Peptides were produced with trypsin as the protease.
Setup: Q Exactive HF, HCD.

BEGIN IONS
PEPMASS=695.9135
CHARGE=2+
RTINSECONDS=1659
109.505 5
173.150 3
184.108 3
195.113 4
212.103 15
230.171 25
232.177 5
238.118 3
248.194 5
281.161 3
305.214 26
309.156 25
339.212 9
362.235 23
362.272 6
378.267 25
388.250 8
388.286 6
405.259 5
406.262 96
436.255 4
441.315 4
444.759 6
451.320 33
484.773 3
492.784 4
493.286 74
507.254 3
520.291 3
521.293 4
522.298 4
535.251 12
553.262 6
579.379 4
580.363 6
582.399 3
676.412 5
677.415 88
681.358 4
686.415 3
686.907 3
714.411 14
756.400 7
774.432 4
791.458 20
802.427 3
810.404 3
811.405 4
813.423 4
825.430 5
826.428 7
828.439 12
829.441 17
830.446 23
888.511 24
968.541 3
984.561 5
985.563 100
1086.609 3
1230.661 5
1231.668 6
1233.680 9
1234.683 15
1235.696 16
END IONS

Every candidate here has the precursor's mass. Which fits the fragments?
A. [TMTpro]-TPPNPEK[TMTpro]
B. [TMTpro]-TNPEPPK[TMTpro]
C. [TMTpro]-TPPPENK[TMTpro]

Answer: A
Match counts for b and y ions: 10 for A, 4 for B and 7 for C.

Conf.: 0.99
Assignments: 451.320 = y1+ | 580.363 = y2+ | 677.415 = y3+ | 791.458 = y4+ | 888.511 = y5+ | 444.759 = y5++ | 985.563 = y6+ | 493.286 = y6++ | 406.262 = b1+ | 714.411 = b4+ | 774.432 = y4-NH3+ | 968.541 = y6-NH3+ | 484.773 = y6-NH3++ | 378.267 = a1+ | 686.415 = a4+ | 686.907 = p-H2O++ | 184.108 = PN-CO internal | 195.113 = PP internal | 212.103 = PN internal | 309.156 = PPN internal | 535.251 = PPNPE internal | 305.214 = whole tag